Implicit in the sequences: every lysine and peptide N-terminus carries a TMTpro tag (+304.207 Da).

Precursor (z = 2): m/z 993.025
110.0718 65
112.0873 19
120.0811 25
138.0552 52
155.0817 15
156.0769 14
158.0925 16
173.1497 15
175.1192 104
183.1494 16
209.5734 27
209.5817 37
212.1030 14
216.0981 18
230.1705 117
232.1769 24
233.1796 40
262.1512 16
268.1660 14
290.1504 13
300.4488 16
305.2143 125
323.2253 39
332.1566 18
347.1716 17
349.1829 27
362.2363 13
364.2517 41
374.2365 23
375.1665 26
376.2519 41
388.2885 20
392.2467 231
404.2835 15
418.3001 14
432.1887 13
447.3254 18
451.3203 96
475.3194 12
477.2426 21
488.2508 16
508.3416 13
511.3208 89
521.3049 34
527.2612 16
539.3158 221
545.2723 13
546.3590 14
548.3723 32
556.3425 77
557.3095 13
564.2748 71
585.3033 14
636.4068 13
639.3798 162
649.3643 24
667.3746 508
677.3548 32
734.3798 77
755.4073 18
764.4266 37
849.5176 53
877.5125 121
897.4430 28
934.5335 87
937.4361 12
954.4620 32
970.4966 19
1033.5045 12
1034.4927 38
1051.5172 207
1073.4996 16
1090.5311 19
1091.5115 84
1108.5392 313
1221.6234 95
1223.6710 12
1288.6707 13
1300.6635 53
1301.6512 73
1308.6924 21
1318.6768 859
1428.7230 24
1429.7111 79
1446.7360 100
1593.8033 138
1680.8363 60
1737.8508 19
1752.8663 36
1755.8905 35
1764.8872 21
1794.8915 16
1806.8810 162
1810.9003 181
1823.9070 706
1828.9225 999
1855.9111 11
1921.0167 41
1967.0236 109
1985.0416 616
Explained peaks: 112.0873 R-17 immonium, 120.0811 F immonium, 155.0817 GP internal, 158.0925 y1-17, 175.1192 y1, 212.1030 GPG internal, 216.0981 SQ internal, 262.1512 y2, 268.1660 PLG internal, 305.2143 tag ion, 332.1566 y3-17, 349.1829 y3, 364.2517 a1, 375.1665 GPGY internal, 392.2467 b1, 477.2426 y4, 488.2508 PGYGI internal, 511.3208 a2, 521.3049 b2-18, 539.3158 b2, 564.2748 y5, 585.3033 PLGPGY internal, 639.3798 a3, 649.3643 b3-18, 667.3746 b3, 677.3548 y6, 734.3798 y7, 764.4266 b4, 849.5176 a5, 877.5125 b5, 897.4430 y8, 934.5335 b6, 937.4361 y9-17, 954.4620 y9, 1033.5045 y10-18, 1034.4927 y10-17, 1051.5172 y10, 1090.5311 y11-18, 1091.5115 y11-17, 1108.5392 y11, 1221.6234 y12, 1300.6635 y13-18, 1301.6512 y13-17, 1308.6924 b10, 1318.6768 y13, 1428.7230 y14-18, 1429.7111 y14-17, 1446.7360 y14, 1593.8033 y15, 1985.0416 prec
Best hit: SFQPLGPGYGISQSSR (confidence 99%)
Modified residues: only the fixed ones | Monoisotopic mass: 1984.0339 Da | Explained intensity: 60% | Cleavages seen: 15 of 15 | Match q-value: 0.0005 | Protein: Isoform 3 of CLIP-associating protein 2 (CLASP2, O75122-3) | Residues: 779-794 | Species: Homo sapiens | Neutral mass: 1984.035 Da

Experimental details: The origin of the sample is Homo sapiens. Digestion enzyme: trypsin. Data were collected on Q Exactive HF-X. Processing: isotope clusters collapsed and converted to charge 1; other peaks left as measured.